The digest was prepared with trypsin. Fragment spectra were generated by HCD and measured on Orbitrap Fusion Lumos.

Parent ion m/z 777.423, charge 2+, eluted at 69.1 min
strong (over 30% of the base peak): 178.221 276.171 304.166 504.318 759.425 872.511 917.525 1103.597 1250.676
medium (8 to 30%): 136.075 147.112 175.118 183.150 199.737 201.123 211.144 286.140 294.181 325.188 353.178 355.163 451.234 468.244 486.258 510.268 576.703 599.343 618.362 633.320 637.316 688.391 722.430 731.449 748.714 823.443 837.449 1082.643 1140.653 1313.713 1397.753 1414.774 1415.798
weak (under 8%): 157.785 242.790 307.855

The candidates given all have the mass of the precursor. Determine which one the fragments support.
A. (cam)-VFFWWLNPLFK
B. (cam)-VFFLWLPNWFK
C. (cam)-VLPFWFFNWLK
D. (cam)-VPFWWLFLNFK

A. The b and y ions that match come to 12 for A, 7 for B, 2 for C and 3 for D.

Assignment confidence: fairly confident
Peaks accounted for:
ion	m/z
y(1)	147.112
int. PL-28	183.150
int. PL	211.144
a(2)	276.171
y(2)	294.181
b(2)	304.166
int. LNP	325.188
b(3)	451.234
y(4)	504.318
y(5)	618.362
int. FWWL	633.320
b(4)	637.316
y(6)	731.449
y(7)	917.525
y(8)	1103.597
y(9)	1250.676
y(10)	1397.753